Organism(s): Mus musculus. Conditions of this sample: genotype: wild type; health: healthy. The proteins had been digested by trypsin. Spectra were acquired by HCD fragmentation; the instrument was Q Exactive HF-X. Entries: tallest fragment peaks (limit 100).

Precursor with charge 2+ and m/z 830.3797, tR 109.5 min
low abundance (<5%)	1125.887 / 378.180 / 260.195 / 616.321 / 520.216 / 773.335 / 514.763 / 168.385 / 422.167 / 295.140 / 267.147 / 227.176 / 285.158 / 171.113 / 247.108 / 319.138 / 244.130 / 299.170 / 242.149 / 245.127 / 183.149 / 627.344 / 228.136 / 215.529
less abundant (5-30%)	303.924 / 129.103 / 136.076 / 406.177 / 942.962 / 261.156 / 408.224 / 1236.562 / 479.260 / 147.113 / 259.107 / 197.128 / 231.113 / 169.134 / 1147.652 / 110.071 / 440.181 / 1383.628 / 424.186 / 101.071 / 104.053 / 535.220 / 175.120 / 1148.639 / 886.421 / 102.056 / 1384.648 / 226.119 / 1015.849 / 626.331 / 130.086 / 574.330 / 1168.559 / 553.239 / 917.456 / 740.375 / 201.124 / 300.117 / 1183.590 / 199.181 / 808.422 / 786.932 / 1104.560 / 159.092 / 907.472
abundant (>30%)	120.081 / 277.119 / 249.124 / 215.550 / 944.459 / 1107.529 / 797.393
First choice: EFFEYFGNFAFNK - 99%
PTMs: none; Molecular formula: C83H102N16O21; Monoisotopic mass: 1658.7405 Da; Precursor mass error: +2.6 ppm; Bonds covered: 11 of 12; From protein: Poly(A) RNA polymerase, mitochondrial (Mtpap, Q9D0D3); Location: 446-458; Precursor neutral mass: 1658.745 Da; Order not shown by the fragments: E1-F2
Marked peaks: [(120.081, "imm F"), (277.119, "b2"), (249.124, "a2"), (944.459, "y8"), (1107.529, "y9"), (797.393, "y7"), (129.103, "y1-H2O"), (136.076, "imm Y"), (406.177, "b3-H2O"), (261.156, "y2"), (408.224, "y3"), (1236.562, "y10"), (479.260, "y4"), (147.113, "y1"), (259.107, "b2-H2O"), (440.181, "internal FEY"), (1383.628, "y11"), (424.186, "b3"), (535.220, "b4-H2O"), (102.056, "a1"), (626.331, "y5"), (130.086, "y1-NH3"), (553.239, "b4"), (740.375, "y6"), (422.167, "internal FEY-H2O"), (319.138, "internal FGN"), (244.130, "y2-NH3")]